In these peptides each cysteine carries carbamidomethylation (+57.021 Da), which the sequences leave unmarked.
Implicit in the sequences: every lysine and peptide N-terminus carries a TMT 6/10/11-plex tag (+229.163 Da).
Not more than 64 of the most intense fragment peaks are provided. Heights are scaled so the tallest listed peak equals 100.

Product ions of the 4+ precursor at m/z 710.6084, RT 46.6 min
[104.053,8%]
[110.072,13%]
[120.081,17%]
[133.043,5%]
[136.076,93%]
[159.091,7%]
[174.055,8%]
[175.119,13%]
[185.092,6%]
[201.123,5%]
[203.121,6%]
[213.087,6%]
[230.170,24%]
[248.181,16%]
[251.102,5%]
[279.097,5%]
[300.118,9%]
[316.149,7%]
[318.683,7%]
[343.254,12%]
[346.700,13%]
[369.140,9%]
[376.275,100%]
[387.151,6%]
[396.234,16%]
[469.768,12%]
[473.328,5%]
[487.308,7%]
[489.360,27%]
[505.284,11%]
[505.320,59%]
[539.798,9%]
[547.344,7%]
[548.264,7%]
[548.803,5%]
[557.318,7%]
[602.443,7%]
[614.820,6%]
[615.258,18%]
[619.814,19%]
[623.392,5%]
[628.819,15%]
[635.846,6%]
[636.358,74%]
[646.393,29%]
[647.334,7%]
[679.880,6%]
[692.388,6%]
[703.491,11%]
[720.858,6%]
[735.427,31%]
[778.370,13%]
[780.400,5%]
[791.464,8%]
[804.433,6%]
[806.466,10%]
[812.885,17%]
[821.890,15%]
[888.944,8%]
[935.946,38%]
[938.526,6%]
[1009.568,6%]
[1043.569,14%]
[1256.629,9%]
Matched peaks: 104.05 immonium M | 110.07 immonium H | 120.08 immonium F | 133.04 immonium C(cam) | 136.08 immonium Y | 185.09 int PS | 201.12 int SI | 230.17 intact tag | 251.10 int DY-CO | 279.10 int DY | 300.12 int PSD | 316.15 int DSI | 318.68 y3(2+) | 343.25 b1 | 346.70 b4(2+) | 376.28 y1 | 387.15 int PSDS | 396.23 b5(2+) | 469.77 b6(2+) | 487.31 y2-H2O | 505.28 b7(2+) | 505.32 y2 | 539.80 b8-H2O(2+) | 548.80 b8(2+) | 615.26 int PSDSID | 619.81 b9-H2O(2+) | 628.82 b9(2+) | 636.36 y3 | 692.39 b4 | 720.86 b11(2+) | 735.43 y4 | 778.37 b12(2+) | 791.46 b5 | 806.47 y5 | 812.89 b13-H2O(2+) | 821.89 b13(2+) | 935.95 b15(2+) | 938.53 b6 | 1009.57 b7 | 1256.63 b9
Leading candidate: LPHDVFASCPSDSIDYAVMEK 99%
Modified residues: only the fixed ones
Molecular formula: C120[13C]8H197N27[15N]2O39S2
Calculated monoisotopic mass: 2838.3974 Da
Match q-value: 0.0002
Order not fixed by the main ion series: P2-D4, P10-S11, I14-D15

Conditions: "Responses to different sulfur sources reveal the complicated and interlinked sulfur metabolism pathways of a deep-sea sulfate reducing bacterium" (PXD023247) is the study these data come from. Species of origin: Oceanidesulfovibrio marinus. Recorded for this sample: run type: fraction series; strain: CS1; material: cells. Proteins were proteolysed with trypsin. These are HCD spectra acquired on Q Exactive Plus.